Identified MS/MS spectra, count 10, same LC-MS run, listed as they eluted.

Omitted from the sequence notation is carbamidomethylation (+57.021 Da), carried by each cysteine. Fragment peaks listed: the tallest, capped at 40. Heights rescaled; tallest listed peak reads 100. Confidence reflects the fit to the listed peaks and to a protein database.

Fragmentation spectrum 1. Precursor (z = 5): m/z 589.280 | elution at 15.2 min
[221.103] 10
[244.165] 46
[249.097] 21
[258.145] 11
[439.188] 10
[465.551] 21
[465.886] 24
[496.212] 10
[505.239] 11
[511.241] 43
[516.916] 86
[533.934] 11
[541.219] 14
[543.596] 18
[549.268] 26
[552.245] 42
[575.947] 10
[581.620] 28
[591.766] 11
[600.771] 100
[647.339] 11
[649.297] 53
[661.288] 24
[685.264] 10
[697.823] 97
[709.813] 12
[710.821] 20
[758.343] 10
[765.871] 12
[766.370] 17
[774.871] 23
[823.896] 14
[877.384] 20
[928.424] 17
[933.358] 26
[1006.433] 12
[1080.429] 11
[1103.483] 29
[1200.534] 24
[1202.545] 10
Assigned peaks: y5 647.339, y7 +DD 877.384, y8 +E 1006.433, y9 +P 1103.483, y9^2 552.245, y10 +P 1200.534, y10^2 600.771, y11^2 +P 649.297, y12^2 +P 697.823, y12^3 465.551, b12^2 774.871, b12^3 516.916, b13^3 +P 549.268, b14^3 +P 581.620, y2-H2O 258.145, y10-H2O^2 591.766, b12-H2O^2 765.871, int. HKDD 496.212, y12^3 isotope 465.886, b12-H2O^2 isotope 766.370
Top candidate: KVIQWCTHHKDDPPPPEDDENKEK - high

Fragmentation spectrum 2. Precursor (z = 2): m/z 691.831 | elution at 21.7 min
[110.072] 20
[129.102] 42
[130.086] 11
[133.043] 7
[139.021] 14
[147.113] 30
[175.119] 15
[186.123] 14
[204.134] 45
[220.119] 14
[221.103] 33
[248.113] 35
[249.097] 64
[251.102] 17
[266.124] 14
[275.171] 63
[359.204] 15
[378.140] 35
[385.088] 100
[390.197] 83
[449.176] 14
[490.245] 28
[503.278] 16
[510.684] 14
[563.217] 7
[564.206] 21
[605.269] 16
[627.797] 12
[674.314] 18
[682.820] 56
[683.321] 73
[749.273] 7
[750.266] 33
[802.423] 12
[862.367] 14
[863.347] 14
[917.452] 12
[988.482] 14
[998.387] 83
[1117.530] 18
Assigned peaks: y1 +K 147.113, y2 +G 204.134, y3 +A 275.171, y4 +N(+0.98) 390.197, y5 +I 503.278, y8 +ADL 802.423, y9 +D 917.452, y10 +A 988.482, y11 +E 1117.530, y12^2 +H 627.797, b2 +QH 266.124, y1-H2O 129.102, y1-NH3 130.086, y2-H2O 186.123, b2-H2O 248.113, b2-NH3 249.097, b3-NH3 378.140, b4-NH3 449.176, b5-H2O 563.217, b5-NH3 564.206, b7-H2O 749.273, b7-NH3 750.266, b8-H2O 862.367, b8-NH3 863.347, parent-H2O^2 682.820, parent-NH3^2 683.321, immonium H 110.072
Top candidate: QHEADADLIN(+0.98)AGK - very high

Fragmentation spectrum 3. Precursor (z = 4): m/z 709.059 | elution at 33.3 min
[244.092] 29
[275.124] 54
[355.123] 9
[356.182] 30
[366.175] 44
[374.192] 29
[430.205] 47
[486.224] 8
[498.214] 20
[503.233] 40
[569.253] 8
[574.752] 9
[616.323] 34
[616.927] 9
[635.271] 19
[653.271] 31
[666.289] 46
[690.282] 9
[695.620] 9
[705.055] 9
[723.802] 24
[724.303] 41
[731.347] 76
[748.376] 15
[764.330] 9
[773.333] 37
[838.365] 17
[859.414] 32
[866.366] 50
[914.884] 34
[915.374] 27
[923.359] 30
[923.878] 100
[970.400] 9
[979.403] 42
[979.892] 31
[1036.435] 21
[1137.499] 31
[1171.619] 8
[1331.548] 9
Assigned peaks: y3 +CYR 498.214, y4 +H 635.271, y6 +CQ 923.359, y7 +I 1036.435, y8 +T 1137.499, y8^2 569.253, y10 +GH 1331.548, y10^2 666.289, y11^2 +D 723.802, y12^2 +V 773.333, y14^2 +GE 866.366, y15^2 +N(+0.98) 923.878, b2 +HH 275.124, b3 +V 374.192, b4 +E 503.233, b5 +L 616.323, b6 +D 731.347, b6^2 366.175, b7 +Q 859.414, b7^2 430.205, y12-H2O^2 764.330, y15-H2O^2 914.884, y15-NH3^2 915.374, y16-NH3^2 979.403, b3-H2O 356.182, int. DQ 244.092, y11^2 isotope 724.303
Top candidate: HHVELDQQN(+0.98)GEVDGHTICQHCYR - very high

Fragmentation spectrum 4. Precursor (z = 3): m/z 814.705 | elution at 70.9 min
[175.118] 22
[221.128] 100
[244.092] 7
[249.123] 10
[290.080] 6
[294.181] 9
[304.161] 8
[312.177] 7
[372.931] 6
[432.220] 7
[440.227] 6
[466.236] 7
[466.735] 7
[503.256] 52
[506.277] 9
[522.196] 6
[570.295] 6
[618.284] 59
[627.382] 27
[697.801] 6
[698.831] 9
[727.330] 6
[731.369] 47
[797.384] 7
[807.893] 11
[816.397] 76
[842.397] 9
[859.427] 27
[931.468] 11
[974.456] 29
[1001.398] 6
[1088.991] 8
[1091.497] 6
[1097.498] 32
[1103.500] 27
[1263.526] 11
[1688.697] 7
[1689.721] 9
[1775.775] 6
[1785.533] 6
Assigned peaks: y1 +R 175.118, y2 +E 304.161, y3 +Q 432.220, y4 +A 503.256, y5 +D 618.284, y6 +L 731.369, y7 +Q 859.427, y8 +D 974.456, y9 +E 1103.500, y10 +C 1263.526, y14 1688.697, y19^2 1097.498, b2 +TF 249.123, y7-NH3 842.397, y19-NH3^2 1088.991, a2 221.128, int. DQ 244.092, int. EC 290.080
Top candidate: TFPLAHSPQAECEDQLDAQER - very high

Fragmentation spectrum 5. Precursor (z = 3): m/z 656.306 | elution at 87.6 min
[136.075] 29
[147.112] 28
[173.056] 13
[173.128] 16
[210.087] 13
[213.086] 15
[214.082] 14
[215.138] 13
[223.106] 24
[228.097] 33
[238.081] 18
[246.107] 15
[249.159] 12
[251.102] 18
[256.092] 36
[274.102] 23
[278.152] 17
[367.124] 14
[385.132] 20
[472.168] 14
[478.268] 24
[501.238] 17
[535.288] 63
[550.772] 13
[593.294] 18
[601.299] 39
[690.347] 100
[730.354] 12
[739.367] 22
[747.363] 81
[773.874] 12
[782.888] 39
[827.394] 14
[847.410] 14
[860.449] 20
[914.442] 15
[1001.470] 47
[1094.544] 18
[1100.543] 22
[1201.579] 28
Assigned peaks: y1 +K 147.112, y2 +M 278.152, y4 +SL 478.268, y5 +N(+0.98) 593.294, y6 +P 690.347, y7 +H 827.394, y8 +S 914.442, y9 +S 1001.470, y9^2 501.238, y10 +V 1100.543, y10^2 550.772, y11 +T 1201.579, y11^2 601.299, y13^2 +YL 739.367, y14^2 +S 782.888, y15^2 +E 847.410, b2 +DG 173.056, b3 +T 274.102, y13-H2O^2 730.354, y14-H2O^2 773.874, b3-H2O 256.092, b4-H2O 385.132, b5-H2O 472.168, a3 246.107, int. PN(+0.98) 213.086, int. LT 215.138, int. SY-CO 223.106, int. SY 251.102, immonium Y 136.075
Top candidate: DGTESYLTVSSHPN(+0.98)SLMK - very high

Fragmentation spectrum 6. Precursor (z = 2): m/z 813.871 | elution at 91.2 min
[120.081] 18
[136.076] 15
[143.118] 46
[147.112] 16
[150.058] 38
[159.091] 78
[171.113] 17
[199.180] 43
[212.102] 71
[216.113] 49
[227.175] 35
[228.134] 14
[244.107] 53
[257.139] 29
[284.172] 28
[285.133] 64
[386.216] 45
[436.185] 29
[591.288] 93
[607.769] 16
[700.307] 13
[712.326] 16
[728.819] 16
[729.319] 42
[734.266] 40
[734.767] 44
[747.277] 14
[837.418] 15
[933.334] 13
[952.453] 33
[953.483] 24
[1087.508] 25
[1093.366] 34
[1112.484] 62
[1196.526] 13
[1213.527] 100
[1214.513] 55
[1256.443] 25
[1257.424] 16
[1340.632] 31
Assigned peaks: y1 +K 147.112, y2 +H 284.172, y5 +GSY 591.288, y7 +FV 837.418, y8 +D 952.453, y9 +C 1112.484, y10 +T 1213.527, y11^2 +W 700.307, y12^2 +G 728.819, b2 +AV 171.113, b3 +G 228.134, a2 143.118, int. GW-CO 216.113, int. GW 244.107, immonium F 120.081, immonium Y 136.076, immonium W 159.091
Top candidate: AVGWTCDFVGSYHK - very high

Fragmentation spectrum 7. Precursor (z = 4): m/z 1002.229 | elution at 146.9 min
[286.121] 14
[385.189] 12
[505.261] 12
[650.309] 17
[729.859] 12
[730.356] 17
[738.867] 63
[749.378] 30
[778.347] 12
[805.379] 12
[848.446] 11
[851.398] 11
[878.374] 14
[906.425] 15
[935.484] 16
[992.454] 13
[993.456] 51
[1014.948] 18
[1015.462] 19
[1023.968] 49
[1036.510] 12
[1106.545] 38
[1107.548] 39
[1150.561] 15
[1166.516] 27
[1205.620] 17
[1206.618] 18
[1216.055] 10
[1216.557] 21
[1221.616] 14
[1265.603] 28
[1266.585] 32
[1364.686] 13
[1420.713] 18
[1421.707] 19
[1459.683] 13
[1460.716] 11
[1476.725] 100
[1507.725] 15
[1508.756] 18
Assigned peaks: y6 650.309, y7 +V 749.378, y8 +V 848.446, y9 +S 935.484, y10 +T 1036.510, y11 +N 1150.561, y12 +A 1221.616, y15 +PGT 1476.725, y15^2 738.867, b19^2 1023.968, b22^2 +PMG 1166.516, b23^2 +V 1216.055, b24^2 +V 1265.603, y15-NH3 1459.683, y15-H2O^2 729.859, y15-NH3^2 730.356, b19-H2O^2 1014.948, b19-NH3^2 1015.462, int. PMG 286.121, int. PMGV 385.189, b23^2 isotope 1216.557
Top candidate: ALMGSFDDKVEDHGVVMSQPMGVVPGTANTSVVTSGETR - high

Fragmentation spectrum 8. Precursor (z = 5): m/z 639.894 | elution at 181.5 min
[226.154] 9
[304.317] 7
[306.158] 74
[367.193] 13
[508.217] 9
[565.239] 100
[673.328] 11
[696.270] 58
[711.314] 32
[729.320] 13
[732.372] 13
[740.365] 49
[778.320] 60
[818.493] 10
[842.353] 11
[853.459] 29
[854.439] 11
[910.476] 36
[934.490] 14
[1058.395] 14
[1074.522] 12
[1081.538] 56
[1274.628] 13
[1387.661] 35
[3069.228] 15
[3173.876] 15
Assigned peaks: y2 +MR 306.158, y4 +SD 508.217, y5 +G 565.239, y6 +M 696.270, y10 1058.395, y15^2 778.320, b9 740.365, b10 +I 853.459, b11 +G 910.476, b15 1387.661, int. PPAT 367.193
Top candidate: FPPLGGGGGIGYEANPGVPPATMSGSMMGSDMR - high

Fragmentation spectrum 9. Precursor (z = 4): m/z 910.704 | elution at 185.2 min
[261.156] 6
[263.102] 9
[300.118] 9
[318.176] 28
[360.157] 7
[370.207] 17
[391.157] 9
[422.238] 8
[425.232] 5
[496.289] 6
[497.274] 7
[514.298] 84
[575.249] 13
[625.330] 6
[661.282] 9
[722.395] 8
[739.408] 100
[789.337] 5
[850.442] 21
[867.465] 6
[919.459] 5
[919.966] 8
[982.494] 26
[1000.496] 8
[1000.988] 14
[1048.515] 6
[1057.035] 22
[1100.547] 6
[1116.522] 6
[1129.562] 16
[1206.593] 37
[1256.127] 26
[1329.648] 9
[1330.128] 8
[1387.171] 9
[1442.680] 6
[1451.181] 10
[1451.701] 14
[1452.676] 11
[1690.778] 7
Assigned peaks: y2 +NK 261.156, y3 +G 318.176, y5 +PV 514.298, y7 +PQ 739.408, y7^2 370.207, y8 +Q 867.465, y9 +D 982.494, y10 +F 1129.562, b3 +DML 360.157, b5 +NT 575.249, b15 1690.778, b18^2 +PVL 1000.496, b19^2 +L 1057.035, b22^2 +PSD 1206.593, b23^2 +V 1256.127, b24^2 +F 1329.648, b25^2 +D 1387.171, b26^2 +Q 1451.181, y5-NH3 497.274, y6-NH3 625.330, y7-NH3 722.395, y8-NH3 850.442, b19-NH3^2 1048.515, b26-NH3^2 1442.680, int. FD 263.102, int. PSD 300.118, int. FDQ 391.157, int. PQPV 422.238, int. PSDVFD 661.282, b18^2 isotope 1000.988
Top candidate: DMLNTPLCPSHSSLHPVLLPSDVFDQPQPVGNK - high

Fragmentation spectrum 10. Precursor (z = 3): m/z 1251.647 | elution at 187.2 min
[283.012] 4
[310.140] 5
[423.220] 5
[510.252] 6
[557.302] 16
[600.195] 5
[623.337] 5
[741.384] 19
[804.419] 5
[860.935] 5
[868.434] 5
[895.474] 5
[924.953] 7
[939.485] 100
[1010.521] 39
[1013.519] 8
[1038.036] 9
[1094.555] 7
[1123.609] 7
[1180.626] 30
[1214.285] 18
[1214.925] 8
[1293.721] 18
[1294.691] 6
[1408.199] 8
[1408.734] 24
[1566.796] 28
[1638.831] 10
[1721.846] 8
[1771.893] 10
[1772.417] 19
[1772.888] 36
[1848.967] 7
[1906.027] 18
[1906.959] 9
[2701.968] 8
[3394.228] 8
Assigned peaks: y5 557.302, y7 +PS 741.384, y9 +PT 939.485, y10 +A 1010.521, y11 +L 1123.609, y12 +G 1180.626, y13 +L 1293.721, y14 +D 1408.734, y16 +SA 1566.796, y35^2 1771.893, b4 423.220, b5 +S 510.252, b6 +L 623.337, b16^2 860.935, b17^2 +Q 924.953, b33-NH3^2 1638.831, int. PPD 310.140
Top candidate: LPPDSLGSFQQQHTALQGPLASADLGLAPTPSPGLDR - high

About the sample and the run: Sample species: Homo sapiens. Digested with trypsin. How were the ions fragmented? By HCD.